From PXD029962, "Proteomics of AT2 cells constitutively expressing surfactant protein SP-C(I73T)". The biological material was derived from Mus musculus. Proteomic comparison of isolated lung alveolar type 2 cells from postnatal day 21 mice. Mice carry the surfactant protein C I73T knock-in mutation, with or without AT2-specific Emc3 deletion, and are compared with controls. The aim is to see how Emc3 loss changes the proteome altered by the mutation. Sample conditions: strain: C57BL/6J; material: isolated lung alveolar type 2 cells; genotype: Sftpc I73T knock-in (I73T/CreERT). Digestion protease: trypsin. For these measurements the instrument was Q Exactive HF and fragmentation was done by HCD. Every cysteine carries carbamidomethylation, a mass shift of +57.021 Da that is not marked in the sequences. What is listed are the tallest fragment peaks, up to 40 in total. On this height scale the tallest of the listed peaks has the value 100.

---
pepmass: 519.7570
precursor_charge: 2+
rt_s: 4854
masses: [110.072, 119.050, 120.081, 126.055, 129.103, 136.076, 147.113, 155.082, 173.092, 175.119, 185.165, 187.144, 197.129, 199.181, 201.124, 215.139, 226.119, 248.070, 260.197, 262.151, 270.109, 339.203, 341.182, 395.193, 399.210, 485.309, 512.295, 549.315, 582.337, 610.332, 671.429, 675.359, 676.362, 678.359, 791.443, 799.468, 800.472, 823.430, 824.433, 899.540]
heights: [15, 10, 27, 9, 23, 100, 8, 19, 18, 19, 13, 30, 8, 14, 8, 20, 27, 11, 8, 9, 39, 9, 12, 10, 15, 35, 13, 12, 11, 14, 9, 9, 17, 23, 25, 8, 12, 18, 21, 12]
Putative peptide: SCIENIFR (prob. 99%)
Chemical formula: C44H71N13O14S
Calculated monoisotopic mass: 1037.4964 Da
Precursor error: +2.9 ppm
Share of listed intensity explained: 16%
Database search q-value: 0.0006
Protein: Inositol-3-phosphate synthase 1 (Isyna1, Q9JHU9)
Location: 484-491
Neutral mass: 1037.499 Da
Identified fragments:
175.119  y1 +R
549.315  y4 +NIF
678.359  y5 +E
791.443  y6 +I
248.070  b2 +SC
120.081  immonium F